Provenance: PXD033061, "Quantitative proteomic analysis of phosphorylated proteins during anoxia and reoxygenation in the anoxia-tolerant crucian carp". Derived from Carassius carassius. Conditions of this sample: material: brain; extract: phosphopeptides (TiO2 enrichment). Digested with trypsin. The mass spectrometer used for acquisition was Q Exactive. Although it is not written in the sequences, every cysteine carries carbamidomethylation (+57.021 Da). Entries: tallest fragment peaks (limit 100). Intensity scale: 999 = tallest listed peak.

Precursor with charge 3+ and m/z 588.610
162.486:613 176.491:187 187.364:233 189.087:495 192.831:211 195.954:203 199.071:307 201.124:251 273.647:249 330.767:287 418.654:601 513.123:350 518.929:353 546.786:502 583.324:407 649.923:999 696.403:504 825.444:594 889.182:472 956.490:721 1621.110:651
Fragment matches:
  189.09 a2
  199.07 b2-H2O
  583.32 y5
  696.40 y6
  825.44 y7
  956.49 y8
Possible identities:
1) DTETFDVMELAEHVK, probability 90%
PTMs: none | Molecular formula: C76H118N18O28S | Calculated mass: 1762.8084 Da | Cleavages seen: 4 of 14 | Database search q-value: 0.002 | Source protein: FUN14 domain-containing protein 2 (LOC113063857, A0A6P6LZV3) | Measured neutral mass: 1762.808 Da